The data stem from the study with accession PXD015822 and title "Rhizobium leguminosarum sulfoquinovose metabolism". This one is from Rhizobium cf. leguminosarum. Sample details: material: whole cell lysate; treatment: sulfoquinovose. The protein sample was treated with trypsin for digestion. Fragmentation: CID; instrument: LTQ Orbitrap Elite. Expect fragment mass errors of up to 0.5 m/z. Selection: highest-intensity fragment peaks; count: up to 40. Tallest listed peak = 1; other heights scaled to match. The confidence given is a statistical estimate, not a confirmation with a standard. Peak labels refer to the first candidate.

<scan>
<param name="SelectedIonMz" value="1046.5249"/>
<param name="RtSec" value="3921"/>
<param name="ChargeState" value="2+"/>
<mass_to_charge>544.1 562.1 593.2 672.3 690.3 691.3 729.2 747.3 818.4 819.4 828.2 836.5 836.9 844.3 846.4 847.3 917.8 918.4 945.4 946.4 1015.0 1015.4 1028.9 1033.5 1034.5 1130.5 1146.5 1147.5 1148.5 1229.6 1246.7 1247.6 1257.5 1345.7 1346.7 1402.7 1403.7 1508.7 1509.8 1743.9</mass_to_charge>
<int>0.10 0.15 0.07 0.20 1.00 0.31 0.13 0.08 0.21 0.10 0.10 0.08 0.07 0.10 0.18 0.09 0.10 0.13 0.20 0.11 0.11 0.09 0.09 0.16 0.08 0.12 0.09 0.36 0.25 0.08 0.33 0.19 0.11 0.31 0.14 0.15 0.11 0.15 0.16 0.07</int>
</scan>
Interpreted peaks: 593.2 = y5 | 690.3 = y6 +P | 818.4 = y7 +K | 1033.5 = y9 +SQ | 1147.5 = y10 +N | 1246.7 = y11 +V | 1345.7 = y12 +V | 1508.7 = y13 +Y | 836.5 = y14^2 +Y | 918.4 = y15^2 +Y | 747.3 = b6 | 846.4 = b7 +V | 945.4 = b8 +V | 1146.5 = b10 +NS | 1402.7 = b12 +QK | 1743.9 = b15 +PPF | 672.3 = y6-H2O | 1015.4 = y9-H2O | 1130.5 = y10-NH3 | 1229.6 = y11-NH3 | 729.2 = b6-H2O | 1257.5 = b11-NH3 | 691.3 = y6 iso1 | 819.4 = y7 iso1 | 847.3 = b7 iso1 | 1034.5 = y9 iso1 | 1148.5 = y10 iso1 | 1247.6 = y11 iso1 | 1346.7 = y12 iso1 | 1403.7 = b12 iso1 | 1509.8 = y13 iso1
Peptide candidates:
1. SGLYYYVVNSQKPPFSDK, 99%
Modifications: none; Elemental formula: C98H142N22O29; Calculated mass: 2091.0313 Da; Precursor mass error: +1.9 ppm; Intensity explained: 86%; Backbone bonds with an ion: 12 of 17; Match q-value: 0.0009; Neutral mass: 2091.035 Da; Order not fixed by the main ion series: S1-L3, P14-F15, S16-K18